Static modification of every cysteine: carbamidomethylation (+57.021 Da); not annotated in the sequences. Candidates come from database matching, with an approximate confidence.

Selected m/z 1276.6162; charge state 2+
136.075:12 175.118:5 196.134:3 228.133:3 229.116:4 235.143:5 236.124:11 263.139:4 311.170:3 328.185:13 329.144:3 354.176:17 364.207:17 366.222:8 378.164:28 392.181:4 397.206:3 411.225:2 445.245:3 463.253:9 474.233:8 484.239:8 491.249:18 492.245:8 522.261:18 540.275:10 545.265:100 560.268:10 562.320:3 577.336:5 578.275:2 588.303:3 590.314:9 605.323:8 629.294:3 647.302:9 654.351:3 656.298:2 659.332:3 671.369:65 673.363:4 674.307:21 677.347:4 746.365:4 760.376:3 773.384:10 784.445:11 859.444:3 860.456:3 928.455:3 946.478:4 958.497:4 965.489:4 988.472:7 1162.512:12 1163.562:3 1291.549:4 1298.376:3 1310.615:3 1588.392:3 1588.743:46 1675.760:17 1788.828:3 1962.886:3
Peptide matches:
1. YVDLVSSLSPSLESSSQVEPGTDR (prob. 99%)
Molecular formula: C108H174N28O43; Mass error: -4.4 ppm; Backbone bonds with an ion: 14 of 23; From protein: Enoyl-CoA delta isomerase 2 (ECI2, O75521); Residues: 111-134
Marked peaks: 136.075 -> imm. Y | 175.118 -> y1 | 228.133 -> internal QV | 229.116 -> internal DL | 235.143 -> a2 | 263.139 -> b2 | 328.185 -> internal VDL | 378.164 -> b3 | 463.253 -> a4 | 491.249 -> b4 | 545.265 -> y5 | 562.320 -> a5 | 590.314 -> b5 | 656.298 -> y6-H2O | 659.332 -> b6-H2O | 674.307 -> y6 | 677.347 -> b6 | 746.365 -> b7-H2O | 773.384 -> y7 | 859.444 -> b8-H2O | 860.456 -> b8-H2O 13C | 946.478 -> b9-H2O | 988.472 -> y9 | 1162.512 -> y11 | 1588.743 -> y15 | 1675.760 -> y16 | 1788.828 -> y17 | 1962.886 -> y19

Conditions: The origin of the sample is Homo sapiens. Experimental condition: extract: multidrug inhibitor bead kinase enrichment; method: 2 m monolithic silica-C18 column, Q Exactive. Fragmentation by HCD.